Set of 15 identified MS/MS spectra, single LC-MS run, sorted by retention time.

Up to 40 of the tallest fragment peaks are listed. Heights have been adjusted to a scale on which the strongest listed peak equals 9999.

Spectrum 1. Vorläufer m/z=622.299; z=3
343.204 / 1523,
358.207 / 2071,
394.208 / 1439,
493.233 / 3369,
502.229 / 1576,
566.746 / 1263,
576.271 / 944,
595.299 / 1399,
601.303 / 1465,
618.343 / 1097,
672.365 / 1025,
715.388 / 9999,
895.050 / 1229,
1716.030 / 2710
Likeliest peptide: HVGHQIDESM[+15.9949]PQFPAR (prob. 0.90)
Bond coverage: 5 of 15
Peak identities: y3 343.204, b9-18(2+) 493.233, b9(2+) 502.229, b10-18(2+) 566.746, y5-17 601.303, y5 618.343, b6 672.365, y6 715.388

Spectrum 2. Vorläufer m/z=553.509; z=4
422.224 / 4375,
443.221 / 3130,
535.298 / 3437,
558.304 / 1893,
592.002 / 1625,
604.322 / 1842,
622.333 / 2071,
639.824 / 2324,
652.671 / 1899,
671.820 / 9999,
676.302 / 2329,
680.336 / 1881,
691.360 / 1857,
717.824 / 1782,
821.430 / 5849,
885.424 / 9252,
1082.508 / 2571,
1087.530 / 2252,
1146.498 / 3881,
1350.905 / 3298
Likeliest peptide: AAHAALSSC[+57.0215]PVTC[+57.0215]PLSHM[+15.9949]ER (prob. 0.90)
Bond coverage: 5 of 19
Peak identities: y7(2+) 443.221, b6 535.298, b7-18 604.322, b7 622.333, y11(2+) 671.820, b8-18 691.360, y7-64 821.430, y7 885.424, y9-64 1082.508, y9 1146.498

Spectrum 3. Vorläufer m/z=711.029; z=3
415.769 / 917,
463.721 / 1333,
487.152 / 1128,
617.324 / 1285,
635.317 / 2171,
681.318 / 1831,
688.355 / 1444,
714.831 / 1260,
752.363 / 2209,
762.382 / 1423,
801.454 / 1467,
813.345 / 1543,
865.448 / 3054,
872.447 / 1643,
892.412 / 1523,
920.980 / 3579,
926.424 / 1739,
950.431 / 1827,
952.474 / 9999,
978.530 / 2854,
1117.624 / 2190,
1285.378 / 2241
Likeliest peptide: LNPDDDKQNILLAGM[+15.9949]SDKK (prob. 0.90)
Bond coverage: 6 of 18
Peak identities: b8(2+) 463.721, y6-64 617.324, y17(3+) 635.317, y6 681.318, y7 752.363, y8-64 801.454, y8 865.448, b8 926.424, y17(2+) 952.474, y9 978.530

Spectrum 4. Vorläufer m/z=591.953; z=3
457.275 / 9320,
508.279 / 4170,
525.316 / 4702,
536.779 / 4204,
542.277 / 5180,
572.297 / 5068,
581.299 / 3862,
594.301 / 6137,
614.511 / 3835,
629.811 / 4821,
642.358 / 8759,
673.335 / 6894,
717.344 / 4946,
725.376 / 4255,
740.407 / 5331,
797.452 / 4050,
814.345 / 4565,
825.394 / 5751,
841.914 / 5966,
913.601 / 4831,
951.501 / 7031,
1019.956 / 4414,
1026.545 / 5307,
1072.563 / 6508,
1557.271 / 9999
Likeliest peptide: EAIDSADGFQNTHQIK (prob. 0.90)
Bond coverage: 7 of 15
Peak identities: y8(2+) 508.279, y4 525.316, y9(2+) 536.779, y10(2+) 594.301, y11(2+) 629.811, y12(2+) 673.335, y6 740.407, y9 1072.563

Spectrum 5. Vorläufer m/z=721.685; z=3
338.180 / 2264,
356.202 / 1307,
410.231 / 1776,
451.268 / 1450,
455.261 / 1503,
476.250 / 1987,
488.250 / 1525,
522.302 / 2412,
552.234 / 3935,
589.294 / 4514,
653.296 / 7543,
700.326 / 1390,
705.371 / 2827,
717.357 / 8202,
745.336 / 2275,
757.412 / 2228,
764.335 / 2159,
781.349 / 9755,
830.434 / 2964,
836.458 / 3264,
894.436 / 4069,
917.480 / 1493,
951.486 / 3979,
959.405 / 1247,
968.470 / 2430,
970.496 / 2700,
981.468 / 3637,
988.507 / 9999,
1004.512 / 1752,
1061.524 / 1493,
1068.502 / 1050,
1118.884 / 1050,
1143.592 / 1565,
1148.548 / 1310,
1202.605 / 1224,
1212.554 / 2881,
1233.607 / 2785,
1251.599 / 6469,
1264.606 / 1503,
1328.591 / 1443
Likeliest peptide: LSHLASNIDSGSSIQTTEM[+15.9949]R (prob. 0.99)
Bond coverage: 11 of 19
Peak identities: b3 338.180, b4 451.268, b9(2+) 476.250, y4-64 488.250, b5 522.302, y4 552.234, y5-64 589.294, y5 653.296, b7-18 705.371, y6-64 717.357, y6-17 764.335, y6 781.349, y7-64 830.434, b8 836.458, y7 894.436, b9 951.486, y8 981.468, y10-64 1061.524, y9 1068.502, y11-64 1148.548, y11 1212.554, b13-18 1251.599

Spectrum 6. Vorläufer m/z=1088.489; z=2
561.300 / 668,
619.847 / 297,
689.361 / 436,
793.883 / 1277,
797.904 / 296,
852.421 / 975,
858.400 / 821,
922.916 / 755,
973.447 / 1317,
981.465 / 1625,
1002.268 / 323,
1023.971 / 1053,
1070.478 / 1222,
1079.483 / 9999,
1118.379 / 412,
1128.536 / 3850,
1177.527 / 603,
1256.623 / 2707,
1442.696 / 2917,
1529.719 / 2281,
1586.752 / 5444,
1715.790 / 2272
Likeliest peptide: ETTEEGSGEKFEYQAEVSR (prob. 0.99)
Bond coverage: 13 of 18
Peak identities: y5 561.300, y6 689.361, y14(2+) 793.883, y7 852.421, y15(2+) 858.400, y16(2+) 922.916, y17(2+) 973.447, y8 981.465, y18(2+) 1023.971, prec-18(2+) 1079.483, y9 1128.536, y10 1256.623, y12 1442.696, y13 1529.719, y14 1586.752, y15 1715.790

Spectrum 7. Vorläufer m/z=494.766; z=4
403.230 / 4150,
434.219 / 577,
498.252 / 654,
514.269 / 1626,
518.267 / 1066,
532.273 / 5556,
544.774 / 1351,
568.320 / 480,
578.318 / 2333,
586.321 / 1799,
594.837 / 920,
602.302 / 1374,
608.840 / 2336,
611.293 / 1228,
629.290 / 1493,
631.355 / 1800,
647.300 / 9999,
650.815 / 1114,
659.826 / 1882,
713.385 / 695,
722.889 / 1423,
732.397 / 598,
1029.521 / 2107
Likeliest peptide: LKM[+15.9949]EITSKPTALDELDR (prob. 0.99)
Bond coverage: 8 of 16
Peak identities: y3 403.230, b4 518.267, y4 532.273, b11(2+) 608.840, y5-18 629.290, b5 631.355, y5 647.300, b13(2+) 722.889, b6 732.397, y9 1029.521

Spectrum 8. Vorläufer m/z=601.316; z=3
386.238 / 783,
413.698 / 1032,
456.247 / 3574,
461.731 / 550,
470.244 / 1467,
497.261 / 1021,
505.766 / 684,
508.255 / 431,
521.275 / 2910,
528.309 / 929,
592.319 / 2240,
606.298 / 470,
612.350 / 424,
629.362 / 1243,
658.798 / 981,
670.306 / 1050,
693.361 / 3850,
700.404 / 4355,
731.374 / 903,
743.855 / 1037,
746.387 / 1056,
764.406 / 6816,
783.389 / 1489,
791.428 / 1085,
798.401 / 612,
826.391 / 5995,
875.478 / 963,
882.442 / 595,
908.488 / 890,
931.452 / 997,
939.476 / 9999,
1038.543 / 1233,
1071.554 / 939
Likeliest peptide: GVM[+15.9949]ITHGNLVATAAGVM[+15.9949]K (prob. 0.90)
Bond coverage: 6 of 17
Peak identities: y4-64 386.238, b8(2+) 413.698, b9-17(2+) 461.731, b9(2+) 470.244, y5 521.275, y6 592.319, y7-64 629.362, y7 693.361, y8-64 700.404, y8-18 746.387, y8 764.406, a8 798.401, b8 826.391, b9-64 875.478, b9 939.476, b10 1038.543

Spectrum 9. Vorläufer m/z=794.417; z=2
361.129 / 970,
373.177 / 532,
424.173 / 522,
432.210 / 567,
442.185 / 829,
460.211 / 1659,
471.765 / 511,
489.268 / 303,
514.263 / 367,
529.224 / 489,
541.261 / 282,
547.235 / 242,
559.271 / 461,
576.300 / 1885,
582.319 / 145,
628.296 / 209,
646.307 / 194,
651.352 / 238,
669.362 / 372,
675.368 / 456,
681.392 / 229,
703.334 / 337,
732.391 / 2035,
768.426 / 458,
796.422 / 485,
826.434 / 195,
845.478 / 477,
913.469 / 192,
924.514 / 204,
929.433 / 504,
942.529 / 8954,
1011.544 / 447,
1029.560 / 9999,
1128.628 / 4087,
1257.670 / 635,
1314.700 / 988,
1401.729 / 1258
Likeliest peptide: VSSGEVSPLGVSQVDK (prob. 0.99)
Bond coverage: 11 of 15
Peak identities: y9(2+) 471.765, y4 489.268, b6-18 541.261, b6 559.271, y5 576.300, b7-18 628.296, b7 646.307, y6 675.368, y7 732.391, y8 845.478, b10 913.469, y9-18 924.514, y9 942.529, y10-18 1011.544, y10 1029.560, y11 1128.628, y12 1257.670, y13 1314.700, y14 1401.729

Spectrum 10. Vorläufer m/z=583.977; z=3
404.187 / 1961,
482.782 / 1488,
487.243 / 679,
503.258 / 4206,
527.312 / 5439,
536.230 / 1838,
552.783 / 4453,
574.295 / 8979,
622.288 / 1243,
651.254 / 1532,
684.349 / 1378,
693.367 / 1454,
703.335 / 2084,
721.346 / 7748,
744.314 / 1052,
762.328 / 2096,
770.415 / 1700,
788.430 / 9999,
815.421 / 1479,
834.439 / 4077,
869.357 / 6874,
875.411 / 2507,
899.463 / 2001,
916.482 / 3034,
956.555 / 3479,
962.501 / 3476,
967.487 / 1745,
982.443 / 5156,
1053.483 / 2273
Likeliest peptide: FSKDGSVLQLTAVDNR (prob. 0.90)
Bond coverage: 7 of 15
Peak identities: y3 404.187, y4 503.258, y5 574.295, b6 622.288, b7-18 703.335, b7 721.346, y7-18 770.415, y7 788.430, b8 834.439, y8-17 899.463, y8 916.482, b9 962.501

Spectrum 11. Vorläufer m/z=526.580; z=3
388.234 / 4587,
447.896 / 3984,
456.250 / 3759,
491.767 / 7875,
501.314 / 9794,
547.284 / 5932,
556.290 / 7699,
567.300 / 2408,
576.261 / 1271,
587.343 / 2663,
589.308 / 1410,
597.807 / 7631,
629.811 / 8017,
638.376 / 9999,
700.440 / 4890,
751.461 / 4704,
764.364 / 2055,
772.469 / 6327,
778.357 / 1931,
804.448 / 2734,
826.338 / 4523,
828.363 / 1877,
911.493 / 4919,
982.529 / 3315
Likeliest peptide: DGFM[+15.9949]EAC[+57.0215]LHLVNR (prob. 0.99)
Bond coverage: 8 of 12
Peak identities: y3 388.234, y7(2+) 456.250, y8(2+) 491.767, y4 501.314, y9-18(2+) 547.284, y9(2+) 556.290, y10-64(2+) 597.807, y10(2+) 629.811, y5 638.376, y6 751.461, y7 911.493, y8 982.529

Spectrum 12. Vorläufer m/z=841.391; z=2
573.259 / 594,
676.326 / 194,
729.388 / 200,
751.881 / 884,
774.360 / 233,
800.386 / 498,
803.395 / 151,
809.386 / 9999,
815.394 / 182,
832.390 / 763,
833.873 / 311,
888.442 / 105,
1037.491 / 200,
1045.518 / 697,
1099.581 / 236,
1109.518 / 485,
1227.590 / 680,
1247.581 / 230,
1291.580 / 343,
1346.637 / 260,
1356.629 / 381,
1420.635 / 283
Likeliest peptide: DRVSDLETM[+15.9949]LDESR (prob. 0.90)
Bond coverage: 4 of 13
Peak identities: b5 573.259, y7-64 803.395, b7 815.394, prec-18(2+) 832.390, y9-64 1045.518, y9 1109.518, b11-64 1227.590, y11-64 1247.581, b11 1291.580, b12-64 1356.629, b12 1420.635

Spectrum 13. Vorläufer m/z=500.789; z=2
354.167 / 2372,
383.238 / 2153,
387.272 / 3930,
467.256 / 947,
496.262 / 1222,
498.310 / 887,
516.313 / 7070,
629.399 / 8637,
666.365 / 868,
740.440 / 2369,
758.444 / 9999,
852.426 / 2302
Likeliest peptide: ELELEIVR (prob. 0.99)
Bond coverage: 4 of 7
Peak identities: b3-18 354.167, y3 387.272, b4-18 467.256, y4-18 498.310, y4 516.313, y5 629.399, y6-18 740.440, y6 758.444

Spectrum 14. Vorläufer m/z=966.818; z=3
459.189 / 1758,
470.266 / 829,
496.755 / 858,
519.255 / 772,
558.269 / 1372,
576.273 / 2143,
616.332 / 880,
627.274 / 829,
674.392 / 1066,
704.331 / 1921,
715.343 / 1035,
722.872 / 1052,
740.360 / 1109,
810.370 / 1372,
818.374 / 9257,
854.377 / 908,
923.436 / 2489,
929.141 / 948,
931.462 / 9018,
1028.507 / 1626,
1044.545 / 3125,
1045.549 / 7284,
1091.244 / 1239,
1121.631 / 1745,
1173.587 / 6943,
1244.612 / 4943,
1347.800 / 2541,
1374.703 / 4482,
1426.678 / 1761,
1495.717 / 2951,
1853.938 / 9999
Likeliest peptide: SSLVTQGMQIPVYSYAEIINQGQESR (prob. 0.90)
Bond coverage: 10 of 25
Peak identities: b5-18 470.266, y4 519.255, y5-18 558.269, y5 576.273, b6 616.332, y6 704.331, y7 818.374, y8 931.462, b10-17 1028.507, y9 1044.545, b10 1045.549, y10 1173.587, y11 1244.612, y16 1853.938

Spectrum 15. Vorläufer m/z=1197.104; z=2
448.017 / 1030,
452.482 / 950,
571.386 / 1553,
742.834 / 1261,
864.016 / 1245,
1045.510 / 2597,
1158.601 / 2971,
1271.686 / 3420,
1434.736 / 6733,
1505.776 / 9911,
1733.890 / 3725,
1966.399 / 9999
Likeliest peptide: NVAAGM[+15.9949]TGGLAYLLDEDDTLLPK (prob. 0.90)
Bond coverage: 6 of 22
Peak identities: y5 571.386, y9 1045.510, y10 1158.601, y11 1271.686, y12 1434.736, y13 1505.776

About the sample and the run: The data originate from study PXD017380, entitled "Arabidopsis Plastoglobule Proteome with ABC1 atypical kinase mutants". Sample: Arabidopsis thaliana. Sample details: strain: Col-0; time: 2.5 weeks growth; medium: soil, 16 hour photoperiod. Proteins were subjected to digestion with trypsin. The instrument used was Q Exactive.